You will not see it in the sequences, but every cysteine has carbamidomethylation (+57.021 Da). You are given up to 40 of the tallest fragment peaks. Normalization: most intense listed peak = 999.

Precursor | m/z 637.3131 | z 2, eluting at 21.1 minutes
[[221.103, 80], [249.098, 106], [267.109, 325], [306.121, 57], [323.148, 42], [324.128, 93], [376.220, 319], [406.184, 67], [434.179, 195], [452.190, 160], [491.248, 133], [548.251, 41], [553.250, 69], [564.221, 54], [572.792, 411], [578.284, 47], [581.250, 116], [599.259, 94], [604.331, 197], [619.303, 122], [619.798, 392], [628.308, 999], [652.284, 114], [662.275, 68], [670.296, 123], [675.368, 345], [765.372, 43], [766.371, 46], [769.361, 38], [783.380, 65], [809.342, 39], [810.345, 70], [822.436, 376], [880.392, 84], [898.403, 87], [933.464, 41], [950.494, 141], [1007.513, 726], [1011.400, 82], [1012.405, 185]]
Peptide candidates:
- EHGQFALDTGAK (99%)
PTMs: none | Elemental formula: C55H84N16O19 | Monoisotopic mass: 1272.6099 Da | Precursor error: +1.4 ppm | Share of listed intensity explained: 79% | Precursor neutral mass: 1272.612 Da
Peak assignments:
y(4)	376.220
y(5)	491.248
y(6)	604.331
y(7)	675.368
y(8)	822.436
y(9)	950.494
y(10)	1007.513
y(11)^2	572.792
b(2)	267.109
b(3)	324.128
b(4)	452.190
b(5)	599.259
b(6)	670.296
b(7)	783.380
b(8)	898.403
y(9)-NH3	933.464
b(2)-H2O	249.098
b(3)-H2O	306.121
b(4)-H2O	434.179
b(5)-H2O	581.250
b(6)-H2O	652.284
b(7)-H2O	765.372
b(8)-H2O	880.392
precursor-H2O^2	628.308
int(HGQ)	323.148

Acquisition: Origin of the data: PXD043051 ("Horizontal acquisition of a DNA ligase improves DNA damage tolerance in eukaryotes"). Organism: Adineta vaga. Enzymatic digestion was performed using trypsin. MS/MS acquired on timsTOF Pro.